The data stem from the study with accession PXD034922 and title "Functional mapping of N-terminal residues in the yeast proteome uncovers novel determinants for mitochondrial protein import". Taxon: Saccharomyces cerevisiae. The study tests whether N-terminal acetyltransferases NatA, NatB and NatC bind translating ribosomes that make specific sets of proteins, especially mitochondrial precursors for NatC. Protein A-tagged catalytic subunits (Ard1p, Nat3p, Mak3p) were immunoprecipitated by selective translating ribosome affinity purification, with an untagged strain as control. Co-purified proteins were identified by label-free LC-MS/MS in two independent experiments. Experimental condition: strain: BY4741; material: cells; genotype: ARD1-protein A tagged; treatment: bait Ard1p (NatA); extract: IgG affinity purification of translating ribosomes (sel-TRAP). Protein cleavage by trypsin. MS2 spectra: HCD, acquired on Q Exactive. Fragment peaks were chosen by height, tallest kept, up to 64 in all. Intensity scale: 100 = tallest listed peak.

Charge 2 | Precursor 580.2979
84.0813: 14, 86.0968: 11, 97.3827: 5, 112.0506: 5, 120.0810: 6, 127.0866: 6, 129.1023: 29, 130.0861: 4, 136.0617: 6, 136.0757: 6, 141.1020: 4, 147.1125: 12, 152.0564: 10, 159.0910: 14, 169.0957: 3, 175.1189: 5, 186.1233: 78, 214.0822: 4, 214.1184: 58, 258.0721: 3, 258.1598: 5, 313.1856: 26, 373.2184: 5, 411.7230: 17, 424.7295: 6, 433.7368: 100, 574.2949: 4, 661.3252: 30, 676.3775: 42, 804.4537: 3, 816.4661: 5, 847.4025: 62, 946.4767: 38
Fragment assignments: y1+ +R (175.1189), y3+ +PT (373.2184), y5+ +SN (574.2949), y6+ +S (661.3252), y7+ +W (847.4025), y8+ +V (946.4767), b2+ +NV (214.1184), b3+ +V (313.1856), y2-H2O+ (258.1598), a2+ (186.1233), Imm-W (159.0910)
Peptide matches:
1. NVVWSSNPTR | high
Chemical formula: C50H78N16O16
Calculated mass: 1158.5782 Da
Error: +2.7 ppm
Explained intensity: 52%
Backbone bonds with an ion: 6 of 9
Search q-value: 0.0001
Protein: DNA polymerase epsilon subunit B (DPB2, P24482)
Organism: Saccharomyces cerevisiae
Order not shown by the fragments: N1-V2, S6-N7, P8-T9